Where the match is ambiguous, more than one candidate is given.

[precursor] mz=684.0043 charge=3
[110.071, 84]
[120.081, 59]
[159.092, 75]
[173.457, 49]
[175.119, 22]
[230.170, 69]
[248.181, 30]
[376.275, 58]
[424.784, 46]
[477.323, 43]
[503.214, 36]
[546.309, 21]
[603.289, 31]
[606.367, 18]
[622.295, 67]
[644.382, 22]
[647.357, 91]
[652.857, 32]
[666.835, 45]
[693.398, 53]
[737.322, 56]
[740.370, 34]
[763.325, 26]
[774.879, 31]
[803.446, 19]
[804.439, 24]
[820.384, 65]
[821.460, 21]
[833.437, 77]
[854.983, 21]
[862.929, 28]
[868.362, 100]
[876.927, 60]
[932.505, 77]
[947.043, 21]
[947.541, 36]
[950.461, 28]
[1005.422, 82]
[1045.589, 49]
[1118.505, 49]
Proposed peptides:
1) (tmt)-TTNTWVLHMDGENFR	99%
Elemental formula: C87[13C]4H137N24[15N]O27S | Error: -1.5 ppm | Backbone bonds with an ion: 9 of 14 | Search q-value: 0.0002 | Protein's organism: Homo sapiens | Measured neutral mass: 2048.991 Da | Residues the ladder does not order: T1-N3, G11-F14
Assignments: imm H = 110.071, imm F = 120.081, imm W = 159.092, y1 = 175.119, tag ion = 230.170, y8²⁺ = 503.214, b3 = 546.309, y5 = 622.295, b4 = 647.357, y6 = 737.322, b5 = 833.437, y7 = 868.362, b6 = 932.505, y8 = 1005.422, b7 = 1045.589, y9 = 1118.505

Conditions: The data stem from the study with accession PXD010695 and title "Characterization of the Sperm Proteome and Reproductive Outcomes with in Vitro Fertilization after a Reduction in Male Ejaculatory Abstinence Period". Sampled organism(s): Homo sapiens. Sample conditions: material: sperm from semen; clinical group: normal. Peptides were generated by digestion with trypsin. Spectra were acquired by HCD fragmentation; the instrument was Orbitrap Fusion.